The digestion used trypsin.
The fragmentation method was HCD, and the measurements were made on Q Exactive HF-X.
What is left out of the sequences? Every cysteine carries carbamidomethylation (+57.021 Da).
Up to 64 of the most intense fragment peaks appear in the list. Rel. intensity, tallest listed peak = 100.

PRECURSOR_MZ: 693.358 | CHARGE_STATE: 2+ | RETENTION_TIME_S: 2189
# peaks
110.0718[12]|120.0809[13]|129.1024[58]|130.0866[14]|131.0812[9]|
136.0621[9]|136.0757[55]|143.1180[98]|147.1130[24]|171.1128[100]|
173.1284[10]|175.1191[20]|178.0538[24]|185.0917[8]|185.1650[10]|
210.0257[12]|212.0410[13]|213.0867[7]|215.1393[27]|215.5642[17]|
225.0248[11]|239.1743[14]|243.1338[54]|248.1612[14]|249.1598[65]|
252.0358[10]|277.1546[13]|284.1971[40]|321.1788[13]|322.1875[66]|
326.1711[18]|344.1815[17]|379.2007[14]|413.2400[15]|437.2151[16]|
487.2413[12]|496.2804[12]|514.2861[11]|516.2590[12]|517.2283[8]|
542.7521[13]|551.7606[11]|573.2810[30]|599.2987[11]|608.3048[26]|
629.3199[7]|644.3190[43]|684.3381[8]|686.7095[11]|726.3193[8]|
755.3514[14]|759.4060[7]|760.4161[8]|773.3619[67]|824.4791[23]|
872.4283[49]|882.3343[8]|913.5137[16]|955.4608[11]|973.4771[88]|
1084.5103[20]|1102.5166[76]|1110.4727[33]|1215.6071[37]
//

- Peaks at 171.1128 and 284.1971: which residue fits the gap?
  With a residue mass of 113.0841, leucine or isoleucine (L/I) matches the gap of 113.0843.

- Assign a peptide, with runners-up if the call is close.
  AVIETVEAGHMTK (prob. 99%)

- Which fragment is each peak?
  m/z 110.0718: Imm-H
m/z 129.1024: y1-H2O
m/z 130.0866: y1-NH3
m/z 143.1180: a2
m/z 147.1130: y1
m/z 171.1128: b2
m/z 215.1393: internal IE-CO
m/z 243.1338: internal IE
m/z 248.1612: y2
m/z 284.1971: b3
m/z 326.1711: internal IET-H2O
m/z 344.1815: internal IET
m/z 379.2007: y3
m/z 413.2400: b4
m/z 487.2413: y9++
m/z 496.2804: b5-H2O
m/z 514.2861: b5
m/z 516.2590: y4
m/z 542.7521: y10-H2O++
m/z 551.7606: y10++
m/z 573.2810: y5
m/z 599.2987: y11-H2O++
m/z 608.3048: y11++
m/z 644.3190: y6
m/z 755.3514: y7-H2O
m/z 773.3619: y7
m/z 872.4283: y8
m/z 955.4608: y9-H2O
m/z 973.4771: y9
m/z 1084.5103: y10-H2O
m/z 1102.5166: y10
m/z 1215.6071: y11

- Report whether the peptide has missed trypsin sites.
  No.